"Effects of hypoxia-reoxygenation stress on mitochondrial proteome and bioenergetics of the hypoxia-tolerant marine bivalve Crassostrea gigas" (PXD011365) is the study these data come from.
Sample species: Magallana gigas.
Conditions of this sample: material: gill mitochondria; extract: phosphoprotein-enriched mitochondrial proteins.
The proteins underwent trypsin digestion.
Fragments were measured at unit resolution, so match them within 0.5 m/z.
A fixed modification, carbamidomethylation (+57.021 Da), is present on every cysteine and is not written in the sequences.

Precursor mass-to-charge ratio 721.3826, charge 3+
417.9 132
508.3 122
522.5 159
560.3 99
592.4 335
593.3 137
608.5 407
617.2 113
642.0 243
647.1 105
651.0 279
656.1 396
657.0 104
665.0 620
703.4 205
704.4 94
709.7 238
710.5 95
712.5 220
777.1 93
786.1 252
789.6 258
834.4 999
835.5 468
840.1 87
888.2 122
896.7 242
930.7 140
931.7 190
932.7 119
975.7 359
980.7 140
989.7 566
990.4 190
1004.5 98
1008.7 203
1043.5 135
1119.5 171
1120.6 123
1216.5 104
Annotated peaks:
| m/z | ion |
|---|---|
| 592.4 | y5 |
| 834.4 | y7 +LE |
| 417.9 | y7++ |
| 1004.5 | y9 +GI |
| 1119.5 | y10 +N(deam) |
| 617.2 | y11++ +L |
| 896.7 | y16++ |
| 989.7 | y18++ +DA |
| 1043.5 | b10 |
| 522.5 | b10++ |
| 608.5 | b12++ +N(deam)G |
| 665.0 | b13++ +I |
| 786.1 | b15++ +LE |
| 888.2 | b17++ +GF |
| 1008.7 | b19++ +LQ |
| 703.4 | y6-H2O |
| 980.7 | y18-H2O++ |
| 656.1 | b13-H2O++ |
| 712.5 | b14-H2O++ |
| 777.1 | b15-H2O++ |
| 560.3 | y10++ or y15+++ |
| 593.3 | y5 iso1 |
| 704.4 | y6-H2O iso1 |
| 835.5 | y7 iso1 |
| 1120.6 | y10 iso1 |
Plausible peptides:
* ALDANTSKELN(deam)GILEGFLQK, probability 98%
Modified residues: deamidation on N11 | Monoisotopic mass: 2161.1267 Da | Precursor mass error: -0.3 ppm | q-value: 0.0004 | Neutral mass: 2161.126 Da